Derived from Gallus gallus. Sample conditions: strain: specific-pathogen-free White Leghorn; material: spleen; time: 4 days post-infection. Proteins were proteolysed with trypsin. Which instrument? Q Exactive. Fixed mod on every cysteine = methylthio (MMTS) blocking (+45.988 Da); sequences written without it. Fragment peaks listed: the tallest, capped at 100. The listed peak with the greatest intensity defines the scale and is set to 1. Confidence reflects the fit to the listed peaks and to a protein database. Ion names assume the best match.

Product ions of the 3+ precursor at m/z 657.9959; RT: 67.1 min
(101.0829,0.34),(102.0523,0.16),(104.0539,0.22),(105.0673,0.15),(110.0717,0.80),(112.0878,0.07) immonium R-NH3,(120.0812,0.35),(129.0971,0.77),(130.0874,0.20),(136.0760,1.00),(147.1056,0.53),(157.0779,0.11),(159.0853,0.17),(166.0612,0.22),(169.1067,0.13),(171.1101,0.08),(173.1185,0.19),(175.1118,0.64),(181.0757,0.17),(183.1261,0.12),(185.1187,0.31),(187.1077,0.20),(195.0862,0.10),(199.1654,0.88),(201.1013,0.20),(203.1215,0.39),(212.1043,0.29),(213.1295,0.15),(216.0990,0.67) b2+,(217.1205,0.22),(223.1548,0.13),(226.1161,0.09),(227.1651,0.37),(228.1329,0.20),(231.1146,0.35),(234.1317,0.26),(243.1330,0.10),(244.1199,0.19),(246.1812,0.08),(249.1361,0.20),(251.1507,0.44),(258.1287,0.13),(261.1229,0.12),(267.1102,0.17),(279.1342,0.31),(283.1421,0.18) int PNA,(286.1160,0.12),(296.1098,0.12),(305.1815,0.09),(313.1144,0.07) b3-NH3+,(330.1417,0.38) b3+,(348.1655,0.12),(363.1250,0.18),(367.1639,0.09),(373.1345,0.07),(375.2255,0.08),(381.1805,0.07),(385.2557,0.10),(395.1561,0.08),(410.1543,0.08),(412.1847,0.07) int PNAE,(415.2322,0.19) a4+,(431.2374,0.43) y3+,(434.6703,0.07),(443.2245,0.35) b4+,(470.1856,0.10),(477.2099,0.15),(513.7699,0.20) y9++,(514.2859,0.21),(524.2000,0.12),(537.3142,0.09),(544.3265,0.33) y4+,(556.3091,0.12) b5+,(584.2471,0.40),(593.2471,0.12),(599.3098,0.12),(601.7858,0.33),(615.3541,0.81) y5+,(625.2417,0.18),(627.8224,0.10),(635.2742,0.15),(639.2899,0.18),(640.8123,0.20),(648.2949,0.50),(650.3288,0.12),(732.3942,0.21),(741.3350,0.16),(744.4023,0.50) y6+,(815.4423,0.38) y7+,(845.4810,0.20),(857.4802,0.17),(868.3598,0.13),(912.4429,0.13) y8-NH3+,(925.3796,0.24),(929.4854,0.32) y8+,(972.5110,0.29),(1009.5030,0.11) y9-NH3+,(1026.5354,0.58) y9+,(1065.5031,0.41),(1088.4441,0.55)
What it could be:
  SQNIITDSSPNAEAIQQR, 0.99
Molecular formula: C80H134N26O32; Calculated mass: 1970.9657 Da; Explained intensity: 24%; Cleavages seen: 11 of 17; Neutral mass: 1970.966 Da